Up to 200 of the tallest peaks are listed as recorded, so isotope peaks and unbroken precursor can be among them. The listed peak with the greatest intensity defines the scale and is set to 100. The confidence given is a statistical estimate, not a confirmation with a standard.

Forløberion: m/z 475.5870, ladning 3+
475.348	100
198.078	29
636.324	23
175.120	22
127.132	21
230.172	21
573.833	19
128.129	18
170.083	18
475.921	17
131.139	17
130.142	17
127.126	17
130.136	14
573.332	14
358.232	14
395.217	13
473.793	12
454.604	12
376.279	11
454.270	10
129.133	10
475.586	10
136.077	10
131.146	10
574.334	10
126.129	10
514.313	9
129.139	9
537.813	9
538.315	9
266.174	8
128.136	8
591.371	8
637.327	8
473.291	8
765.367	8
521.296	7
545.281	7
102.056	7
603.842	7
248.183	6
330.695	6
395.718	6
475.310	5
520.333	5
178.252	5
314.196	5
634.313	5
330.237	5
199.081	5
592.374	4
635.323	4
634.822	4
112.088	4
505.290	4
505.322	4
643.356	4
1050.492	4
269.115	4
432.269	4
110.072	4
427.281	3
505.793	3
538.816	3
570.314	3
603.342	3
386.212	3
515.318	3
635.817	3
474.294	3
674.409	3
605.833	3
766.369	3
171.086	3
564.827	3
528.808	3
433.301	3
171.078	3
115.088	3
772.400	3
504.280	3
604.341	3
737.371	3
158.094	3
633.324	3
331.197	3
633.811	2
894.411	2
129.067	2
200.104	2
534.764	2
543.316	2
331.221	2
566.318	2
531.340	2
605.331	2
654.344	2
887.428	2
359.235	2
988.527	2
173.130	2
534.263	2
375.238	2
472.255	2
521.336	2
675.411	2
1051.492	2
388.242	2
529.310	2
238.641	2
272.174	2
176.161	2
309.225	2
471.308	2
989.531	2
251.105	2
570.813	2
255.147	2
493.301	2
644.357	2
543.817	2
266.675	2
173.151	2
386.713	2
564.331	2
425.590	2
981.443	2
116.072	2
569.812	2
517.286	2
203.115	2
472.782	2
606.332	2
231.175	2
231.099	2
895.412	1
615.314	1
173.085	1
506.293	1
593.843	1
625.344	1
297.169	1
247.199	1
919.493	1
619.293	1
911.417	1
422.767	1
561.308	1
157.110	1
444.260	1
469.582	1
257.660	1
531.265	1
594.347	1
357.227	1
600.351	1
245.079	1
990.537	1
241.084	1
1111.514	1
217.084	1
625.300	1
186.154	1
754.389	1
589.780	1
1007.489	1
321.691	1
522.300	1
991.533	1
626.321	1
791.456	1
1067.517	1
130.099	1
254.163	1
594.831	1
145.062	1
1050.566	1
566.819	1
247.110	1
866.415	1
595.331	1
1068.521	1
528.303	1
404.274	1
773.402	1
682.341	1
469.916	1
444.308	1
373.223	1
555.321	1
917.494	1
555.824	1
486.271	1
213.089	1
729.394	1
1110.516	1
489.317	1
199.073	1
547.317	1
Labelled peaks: 175.12 is y1 +R | 331.22 is y2 +R | 444.31 is y3 +L | 531.34 is y4 +S | 266.17 is y4 2+ | 330.70 is y5 2+ +E | 395.22 is y6 2+ +E | 1067.52 is y8 +YD | 534.26 is y8 2+ | 358.23 is b1 +(tmt)-Q | 521.30 is b2 +Y | 636.32 is b3 +D | 765.37 is b4 +E | 894.41 is b5 +E | 981.44 is b6 +S | 157.11 is y1-H2O | 158.09 is y1-NH3 | 314.20 is y2-NH3 | 427.28 is y3-NH3 | 514.31 is y4-NH3 | 257.66 is y4-NH3 2+ | 643.36 is y5-NH3 | 321.69 is y5-H2O 2+ | 772.40 is y6-NH3 | 386.21 is y6-H2O 2+ | 887.43 is y7-NH3 | 1050.49 is y8-NH3 | 619.29 is b3-NH3 | 330.24 is a1 | 493.30 is a2 | 737.37 is a4 | 866.42 is a5 | 469.58 is precursor-H2O 3+ | 475.59 is precursor 3+ | 357.23 is SLR internal | 486.27 is ESLR internal | 102.06 is immonium E | 112.09 is immonium R-NH3 | 136.08 is immonium Y | 230.17 is intact tag | 126.13 is reporter ion | 127.13 is reporter ion | 127.13 is reporter ion | 128.13 is reporter ion | 128.14 is reporter ion | 129.13 is reporter ion | 129.14 is reporter ion | 130.14 is reporter ion | 130.14 is reporter ion | 131.14 is reporter ion | 131.15 is reporter ion | 231.18 is intact tag 13C | 266.68 is y4 2+ 13C | 331.20 is y5 2+ 13C | 359.24 is b1 13C | 386.71 is y6-H2O 2+ 13C | 395.72 is y6 2+ 13C | 469.92 is precursor-H2O 3+ 13C | 475.92 is precursor 3+ 13C | 515.32 is y4-NH3 13C | 522.30 is b2 13C | 534.76 is y8 2+ 13C | 637.33 is b3 13C | 644.36 is y5-NH3 13C | 766.37 is b4 13C | 773.40 is y6-NH3 13C | 895.41 is b5 13C | 1051.49 is y8-NH3 13C | 1068.52 is y8 13C
First choice: (tmt)-QYDEESLRR
Match confidence: almost certain, 99%
Precursor mass error: +9.3 ppm
Intensity explained: 45%
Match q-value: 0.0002
Protein: Transcriptional regulator, MerR family (Dhaf_2824, B8FXC9)
Residues: 39-47
Precursor neutral mass: 1423.739 Da
Residues the ladder does not order: none

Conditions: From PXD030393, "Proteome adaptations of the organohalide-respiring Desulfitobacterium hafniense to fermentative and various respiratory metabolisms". Organism(s): Desulfitobacterium hafniense DCB-2. The digest was prepared with trypsin. Acquisition details: instrument Orbitrap Fusion Lumos, fragmentation HCD.